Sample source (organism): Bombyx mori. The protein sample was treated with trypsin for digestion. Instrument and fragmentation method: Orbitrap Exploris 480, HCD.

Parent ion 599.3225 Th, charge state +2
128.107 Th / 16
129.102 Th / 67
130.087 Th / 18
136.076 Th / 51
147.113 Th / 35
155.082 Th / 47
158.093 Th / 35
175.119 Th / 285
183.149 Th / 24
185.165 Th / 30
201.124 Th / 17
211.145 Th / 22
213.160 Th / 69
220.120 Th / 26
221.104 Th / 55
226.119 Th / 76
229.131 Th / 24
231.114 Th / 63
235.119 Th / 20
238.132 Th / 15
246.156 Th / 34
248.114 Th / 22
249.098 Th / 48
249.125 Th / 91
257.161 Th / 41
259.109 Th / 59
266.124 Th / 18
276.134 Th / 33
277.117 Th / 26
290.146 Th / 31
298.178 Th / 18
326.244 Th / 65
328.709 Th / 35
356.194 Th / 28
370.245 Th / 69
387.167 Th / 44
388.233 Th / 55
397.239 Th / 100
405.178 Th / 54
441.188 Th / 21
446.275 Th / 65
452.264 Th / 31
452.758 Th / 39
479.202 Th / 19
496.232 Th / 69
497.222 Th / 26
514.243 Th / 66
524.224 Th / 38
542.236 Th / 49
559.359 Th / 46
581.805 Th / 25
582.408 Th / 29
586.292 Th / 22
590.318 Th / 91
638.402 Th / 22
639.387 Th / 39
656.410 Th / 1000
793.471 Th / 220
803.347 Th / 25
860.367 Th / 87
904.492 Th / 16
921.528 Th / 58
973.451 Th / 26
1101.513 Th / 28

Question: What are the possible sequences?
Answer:
  EFQHPISIAR | 99%

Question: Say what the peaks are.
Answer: 175.12: y1; 246.16: y2; 446.28: y4; 559.36: y5; 656.41: y6; 328.71: y6++; 793.47: y7; 397.24: y7++; 921.53: y8; 277.12: b2; 405.18: b3; 542.24: b4; 158.09: y1-NH3; 229.13: y2-NH3; 638.40: y6-H2O; 639.39: y6-NH3; 388.23: y7-H2O++; 452.26: y8-H2O++; 452.76: y8-NH3++; 259.11: b2-H2O; 387.17: b3-H2O; 524.22: b4-H2O; 249.13: a2; 514.24: a4; 590.32: precursor-H2O++; 183.15: int. PI-CO; 201.12: int. IS; 211.15: int. PI; 235.12: int. HP; 238.13: int. QH-CO; 266.12: int. QH; 276.13: int. FQ; 298.18: int. PIS

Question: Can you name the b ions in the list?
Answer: b2, b3 and b4.

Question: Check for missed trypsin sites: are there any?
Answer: Missed cleavages: none.

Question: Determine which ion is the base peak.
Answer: m/z: 656.410 | Ion: y6 | Description: the last 6 residues (PISIAR), charge 1+

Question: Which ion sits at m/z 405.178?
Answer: The ion b3 gives the peak at m/z 405.178; it corresponds to the first 3 residues (EFQ), charge 1+.